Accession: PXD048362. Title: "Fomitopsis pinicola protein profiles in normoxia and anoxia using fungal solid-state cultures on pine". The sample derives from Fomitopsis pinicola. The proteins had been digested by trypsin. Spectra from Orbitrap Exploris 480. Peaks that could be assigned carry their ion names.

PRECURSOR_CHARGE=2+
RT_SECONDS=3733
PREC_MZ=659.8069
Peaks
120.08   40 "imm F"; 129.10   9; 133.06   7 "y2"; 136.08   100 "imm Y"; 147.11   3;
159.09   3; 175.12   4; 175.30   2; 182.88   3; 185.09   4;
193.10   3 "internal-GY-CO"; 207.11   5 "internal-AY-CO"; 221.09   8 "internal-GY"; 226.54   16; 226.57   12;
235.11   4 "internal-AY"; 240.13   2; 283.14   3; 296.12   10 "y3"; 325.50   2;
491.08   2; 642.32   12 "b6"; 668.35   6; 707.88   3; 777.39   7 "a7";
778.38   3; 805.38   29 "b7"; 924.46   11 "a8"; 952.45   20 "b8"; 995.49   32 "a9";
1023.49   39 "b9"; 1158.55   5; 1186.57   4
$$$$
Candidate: RGEELGYFAYGG [90%]
Modified residues: none; Molecular formula: C60H83N15O19; Monoisotopic mass: 1317.5990 Da; Precursor mass error: +0.2 ppm; Matched intensity: 79%; Backbone bonds with an ion: 5 of 11; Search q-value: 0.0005; Protein match: phosphatidylserine decarboxylase (FOMPIDRAFT_140862, S8F1Y4); Residues: 285-296; Precursor neutral mass: 1317.599 Da; Residues the ladder does not order: R1-G6